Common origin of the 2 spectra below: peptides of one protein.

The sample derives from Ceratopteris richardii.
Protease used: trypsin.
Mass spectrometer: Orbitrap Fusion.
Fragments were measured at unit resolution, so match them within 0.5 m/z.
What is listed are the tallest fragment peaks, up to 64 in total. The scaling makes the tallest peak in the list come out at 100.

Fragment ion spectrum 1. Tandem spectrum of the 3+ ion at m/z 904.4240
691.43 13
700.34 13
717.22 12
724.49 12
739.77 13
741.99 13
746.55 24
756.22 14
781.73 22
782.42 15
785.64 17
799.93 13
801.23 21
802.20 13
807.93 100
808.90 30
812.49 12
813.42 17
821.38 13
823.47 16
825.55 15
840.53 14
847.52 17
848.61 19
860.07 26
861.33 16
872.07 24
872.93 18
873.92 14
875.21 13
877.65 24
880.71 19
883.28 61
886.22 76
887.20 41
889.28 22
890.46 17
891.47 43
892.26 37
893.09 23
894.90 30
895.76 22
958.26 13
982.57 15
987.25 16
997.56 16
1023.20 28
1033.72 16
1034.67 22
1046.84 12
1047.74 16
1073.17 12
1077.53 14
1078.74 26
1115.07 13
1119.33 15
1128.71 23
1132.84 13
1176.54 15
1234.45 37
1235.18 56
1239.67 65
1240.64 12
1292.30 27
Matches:
  KDPDVLAYLGEENAYTEHVM(ox)ADSK - 99%
Marked peaks: 691.43 [y12^2] | 987.25 [y17^2] | 997.56 [b9-H2O] | 1073.17 [b19^2] | 1128.71 [y20^2] | 1234.45 [y22^2] | 1239.67 [b22^2] | 1292.30 [y23^2]

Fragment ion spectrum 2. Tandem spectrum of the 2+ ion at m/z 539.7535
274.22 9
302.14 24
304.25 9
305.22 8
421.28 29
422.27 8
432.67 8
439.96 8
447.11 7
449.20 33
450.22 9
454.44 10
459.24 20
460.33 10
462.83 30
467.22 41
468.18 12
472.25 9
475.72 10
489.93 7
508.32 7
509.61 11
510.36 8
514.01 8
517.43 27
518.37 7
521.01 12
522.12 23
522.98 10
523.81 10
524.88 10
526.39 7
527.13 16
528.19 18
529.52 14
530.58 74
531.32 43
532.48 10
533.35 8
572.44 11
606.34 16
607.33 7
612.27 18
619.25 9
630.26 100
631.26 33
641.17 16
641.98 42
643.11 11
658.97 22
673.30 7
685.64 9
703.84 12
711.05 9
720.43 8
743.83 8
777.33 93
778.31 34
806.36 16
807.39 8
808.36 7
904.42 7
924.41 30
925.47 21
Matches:
  GPFFYYER - 99%
Marked peaks: 274.22 [a3] | 302.14 [b3] | 304.25 [y2] | 449.20 [b4] | 462.83 [y6^2] | 467.22 [y3] | 468.18 [y3 iso1] | 530.58 [p-H2O^2] | 612.27 [b5] | 630.26 [y4] | 631.26 [y4 iso1] | 777.33 [y5] | 778.31 [y5 iso1] | 904.42 [b7] | 924.41 [y6] | 925.47 [y6 iso1]

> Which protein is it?
Prolyl endopeptidase (KP509_28G031500, A0A8T2RCL4).

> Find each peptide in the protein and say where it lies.
KDPDVLAYLGEENAYTEHVMADSK (121-144), GPFFYYER (170-177).

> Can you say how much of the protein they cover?
Coverage = 32/789 residues = 4%.